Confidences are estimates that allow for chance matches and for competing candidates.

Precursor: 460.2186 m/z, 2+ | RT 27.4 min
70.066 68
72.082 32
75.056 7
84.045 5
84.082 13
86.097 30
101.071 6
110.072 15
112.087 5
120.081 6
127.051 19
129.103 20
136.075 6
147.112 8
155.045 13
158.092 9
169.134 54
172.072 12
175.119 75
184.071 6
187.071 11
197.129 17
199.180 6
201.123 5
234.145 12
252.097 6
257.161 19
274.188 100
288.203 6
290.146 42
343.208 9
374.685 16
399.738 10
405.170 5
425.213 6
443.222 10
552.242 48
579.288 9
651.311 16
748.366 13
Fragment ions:
| m/z | ion |
|---|---|
| 70.066 | immonium P |
| 72.082 | immonium V |
| 112.087 | immonium R-NH3 |
| 120.081 | immonium F |
| 155.045 | b2-NH3 |
| 158.092 | y1-NH3 |
| 169.134 | int. PV-CO |
| 172.072 | b2 |
| 175.119 | y1 |
| 197.129 | int. PV |
| 252.097 | b3-NH3 |
| 290.146 | y2 |
| 374.685 | y6++ |
| 405.170 | y3 |
| 552.242 | y4 |
| 651.311 | y5 |
| 748.366 | y6 |
Likeliest peptide: GNPVFDDR [firm]
Modifications: none
Formula: C39H58N12O14
Calculated monoisotopic mass: 918.4195 Da
Explained intensity: 56%
Backbone bonds with an ion: 6 of 7
Taxon: Streptomyces peucetius
Residues whose order the peaks leave open: G1-N2

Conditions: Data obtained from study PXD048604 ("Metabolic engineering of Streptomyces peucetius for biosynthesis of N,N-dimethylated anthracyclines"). Derived from Streptomyces peucetius subsp. caesius. Digest: trypsin. The mass spectrometer used was Q Exactive HF, with HCD as the fragmentation method.